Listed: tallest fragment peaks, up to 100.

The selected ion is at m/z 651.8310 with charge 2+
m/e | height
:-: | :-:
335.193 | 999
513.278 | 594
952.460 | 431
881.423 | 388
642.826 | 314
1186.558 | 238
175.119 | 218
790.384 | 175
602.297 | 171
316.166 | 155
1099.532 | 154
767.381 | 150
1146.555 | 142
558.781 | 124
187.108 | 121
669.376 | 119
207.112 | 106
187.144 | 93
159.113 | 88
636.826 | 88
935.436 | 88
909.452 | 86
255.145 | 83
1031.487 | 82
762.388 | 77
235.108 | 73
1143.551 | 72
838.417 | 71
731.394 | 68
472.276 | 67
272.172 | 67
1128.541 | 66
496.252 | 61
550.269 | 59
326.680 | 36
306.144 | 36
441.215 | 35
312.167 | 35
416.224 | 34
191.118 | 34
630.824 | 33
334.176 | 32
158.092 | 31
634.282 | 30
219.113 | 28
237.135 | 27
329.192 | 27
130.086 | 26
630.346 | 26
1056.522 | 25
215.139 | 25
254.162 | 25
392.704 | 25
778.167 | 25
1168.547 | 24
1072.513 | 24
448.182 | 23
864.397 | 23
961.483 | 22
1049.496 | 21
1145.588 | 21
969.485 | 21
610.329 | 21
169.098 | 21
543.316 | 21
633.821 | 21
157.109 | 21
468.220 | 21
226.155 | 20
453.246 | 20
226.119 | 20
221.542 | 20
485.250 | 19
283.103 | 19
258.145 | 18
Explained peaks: y6++ at 335.193 | y5 at 513.278 | y9-NH3 at 952.460 | y8-NH3 at 881.423 | p-H2O++ at 642.826 | y11-NH3 at 1186.558 | y1 at 175.119 | b7 at 790.384 | y11++ at 602.297 | b3-H2O at 316.166 | y10-NH3 at 1099.532 | y7-NH3 at 767.381 | y10++ at 558.781 | b2 at 187.108 | y6 at 669.376 | int. SF-CO at 207.112 | a2 at 159.113 | y2-NH3 at 255.145 | b10 at 1031.487 | a7 at 762.388 | int. SF at 235.108 | y2 at 272.172 | b11 at 1128.541 | y5-NH3 at 496.252 | y10-NH3++ at 550.269 | y6-NH3++ at 326.680 | int. SFA at 306.144 | y8-NH3++ at 441.215 | y3-NH3 at 312.167 | y4 at 416.224 | int. FA-CO at 191.118 | b3 at 334.176 | y1-NH3 at 158.092 | b6 at 634.282 | int. FA at 219.113 | y3 at 329.192 | y2-H2O at 254.162 | y7++ at 392.704 | int. FAND at 448.182 | y9 at 969.485 | b2-H2O at 169.098 | y1-H2O at 157.109 | y9++ at 485.250
First choice: VSFANDRPSGPR, confident
Formula: C55H87N19O18
Error: -0.2 ppm
Share of listed intensity explained: 81%
Cleavages seen: 10 of 11
Organism: Cajanus cajan
Order not shown by the fragments: A4-N5

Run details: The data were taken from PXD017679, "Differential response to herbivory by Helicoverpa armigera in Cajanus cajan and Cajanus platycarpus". Sample origin: Cajanus cajan. Conditions of this sample: material: leaf. Digested with trypsin. Instrument: Q Exactive HF.